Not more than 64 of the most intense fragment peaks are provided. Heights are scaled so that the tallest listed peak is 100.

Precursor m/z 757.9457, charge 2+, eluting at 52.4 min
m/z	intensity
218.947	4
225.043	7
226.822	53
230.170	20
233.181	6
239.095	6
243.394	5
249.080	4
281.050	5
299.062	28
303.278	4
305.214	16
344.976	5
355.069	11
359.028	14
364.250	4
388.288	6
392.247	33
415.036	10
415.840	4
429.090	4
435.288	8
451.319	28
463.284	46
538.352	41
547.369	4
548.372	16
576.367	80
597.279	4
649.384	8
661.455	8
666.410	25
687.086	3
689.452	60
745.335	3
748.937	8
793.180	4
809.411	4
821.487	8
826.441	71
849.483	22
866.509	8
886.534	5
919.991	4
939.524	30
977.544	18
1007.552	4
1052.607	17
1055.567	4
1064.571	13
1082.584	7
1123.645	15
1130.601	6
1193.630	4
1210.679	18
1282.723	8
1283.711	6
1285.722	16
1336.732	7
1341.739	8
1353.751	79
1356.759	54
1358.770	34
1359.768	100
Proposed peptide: (+304.21)-SALIC(+57.02)QSK(+304.21)
Chance of being right: 99%
Calculated monoisotopic mass: 1513.8783 Da | Precursor error: -1.0 ppm | Explained intensity: 50% | Cleavages seen: 7 of 7 | Protein match: DNA-directed RNA polymerase subunit beta' (rpoC, Q6MJ10) | Position in protein: 870-877 | Taxon: Bdellovibrio bacteriovorus | Measured neutral mass: 1513.877 Da | Order not fixed by the main ion series: none
Assigned peaks:
m/z 305.214: intact tag
m/z 364.250: a1
m/z 392.247: b1
m/z 435.288: a2
m/z 451.319: y1
m/z 463.284: b2
m/z 538.352: y2
m/z 548.372: a3
m/z 576.367: b3
m/z 649.384: y3-NH3
m/z 661.455: a4
m/z 666.410: y3
m/z 689.452: b4
m/z 748.937: precursor-H2O 2+
m/z 809.411: y4-NH3
m/z 821.487: a5
m/z 826.441: y4
m/z 849.483: b5
m/z 939.524: y5
m/z 977.544: b6
m/z 1052.607: y6
m/z 1064.571: b7
m/z 1123.645: y7

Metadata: The sample material stems from Bdellovibrio bacteriovorus HD100. Sample details: strain: HD100 and K-12 MG1655; material: cell pellet; genotype: wild type; medium: Ca/HEPES buffer. The proteins were cleaved with trypsin. Tandem mass spectra were obtained on Orbitrap Fusion Lumos.